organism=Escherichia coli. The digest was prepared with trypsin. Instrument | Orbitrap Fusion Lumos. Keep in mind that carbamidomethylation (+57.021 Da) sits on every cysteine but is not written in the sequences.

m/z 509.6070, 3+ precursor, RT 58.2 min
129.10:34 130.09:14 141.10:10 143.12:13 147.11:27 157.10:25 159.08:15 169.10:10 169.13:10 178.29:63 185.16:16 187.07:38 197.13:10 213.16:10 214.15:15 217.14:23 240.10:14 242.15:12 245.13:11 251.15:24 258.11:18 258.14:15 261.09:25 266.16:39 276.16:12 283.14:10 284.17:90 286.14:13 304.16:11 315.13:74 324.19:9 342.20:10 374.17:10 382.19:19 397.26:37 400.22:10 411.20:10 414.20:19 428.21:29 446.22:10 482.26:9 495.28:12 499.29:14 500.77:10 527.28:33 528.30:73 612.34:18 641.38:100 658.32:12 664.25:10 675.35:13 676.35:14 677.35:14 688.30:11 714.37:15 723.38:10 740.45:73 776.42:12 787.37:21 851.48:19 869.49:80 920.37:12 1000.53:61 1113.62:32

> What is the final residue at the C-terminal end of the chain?
K, lysine.

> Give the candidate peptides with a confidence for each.
1) VGEQLMEVLMLHK (secure)

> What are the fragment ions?
641.38: y5, 284.17: y2, 869.49: y7, 315.13: GEQ internal, 740.45: y6, 528.30: y4, 1000.53: y8, 266.16: y2-H2O, 187.07: GE internal, 397.26: y3, 129.10: a2, 527.28: b5, 1113.62: y9, 428.21: GEQL internal, 147.11: y1, 157.10: b2, 261.09: ME internal, 251.15: LH internal, 217.14: LM-CO internal, 787.37: b7, 851.48: y7-H2O, 414.20: b4, 382.19: MLH internal, 612.34: y10-H2O++, 258.11: EQ internal, 185.16: VL-CO internal, 159.08: GE-CO internal, 214.15: QL-CO internal, 714.37: y12++, 258.14: a3, 130.09: y1-NH3, 240.10: EQ-H2O internal, 677.35: y11-NH3++, 499.29: a5, 286.14: b3, 242.15: QL internal, 495.28: LMLH internal, 658.32: b6, 245.13: LM internal, 213.16: VL internal, 500.77: y8++, 342.20: EVL internal, 374.17: LME internal, 324.19: EVL-H2O internal

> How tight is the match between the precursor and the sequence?
The m/z should be 509.6072 in theory, so the error is -0.3 ppm.

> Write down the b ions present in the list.
b2, b3, b4, b5, b6 and b7.

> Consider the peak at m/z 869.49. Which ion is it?
m/z 869.49, ion y7, the last 7 residues (EVLMLHK), charge 1+.